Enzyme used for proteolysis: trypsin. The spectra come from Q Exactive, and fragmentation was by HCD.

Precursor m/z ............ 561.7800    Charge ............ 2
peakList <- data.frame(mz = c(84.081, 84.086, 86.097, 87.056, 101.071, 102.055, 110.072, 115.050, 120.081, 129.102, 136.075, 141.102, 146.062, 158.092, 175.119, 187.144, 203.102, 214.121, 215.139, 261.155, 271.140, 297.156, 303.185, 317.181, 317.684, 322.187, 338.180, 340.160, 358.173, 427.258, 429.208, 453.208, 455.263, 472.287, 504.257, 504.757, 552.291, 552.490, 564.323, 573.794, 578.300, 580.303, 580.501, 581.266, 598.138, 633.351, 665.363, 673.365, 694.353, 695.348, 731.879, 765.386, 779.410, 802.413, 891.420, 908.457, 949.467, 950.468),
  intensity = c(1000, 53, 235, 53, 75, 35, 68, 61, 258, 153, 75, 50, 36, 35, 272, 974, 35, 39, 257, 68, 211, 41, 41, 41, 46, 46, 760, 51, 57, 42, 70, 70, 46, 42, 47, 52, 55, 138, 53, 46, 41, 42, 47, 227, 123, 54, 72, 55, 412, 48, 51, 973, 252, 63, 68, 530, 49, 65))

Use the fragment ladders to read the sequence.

A precursor at m/z 561.7800 with charge 2+ means a neutral mass of 1121.545 Da.

Reading the y ions from the C-terminus, with water plus a proton (19.018) as the start:
y1 175.119: +156.101 = R
y2 338.180: +163.061 = Y
y3 453.208: +115.028 = D
y4 581.266: +128.058 = Q
y5 694.353: +113.087 = L/I
y6 765.386: +71.033 = A
Remainder from the last y ion to MH+: 357.17 = an open gap

Start at 1.007 (a proton) and follow the b series from the N-terminus:
b? 358.173: +357.166 = an open gap
b? 429.208: +71.035 = A

Reading, N- to C-terminus: (357.166 Da)ALQDYR (unresolved stretches are given as masses). Leu and Ile weigh the same, so both are written L.

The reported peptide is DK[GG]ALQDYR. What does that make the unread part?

357.166: DK[GG], 357.165 by calculation
Peptide mass: 1121.547 Da (calculated).

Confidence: 99%
What each peak is: 86.097: immonium L/I; 101.071: immonium Q; 136.075: immonium Y; 158.092: y1-17; 175.119: y1; 338.180: y2; 340.160: b2-18; 358.173: b2; 429.208: b3; 453.208: y3; 581.266: y4; 694.353: y5; 765.386: y6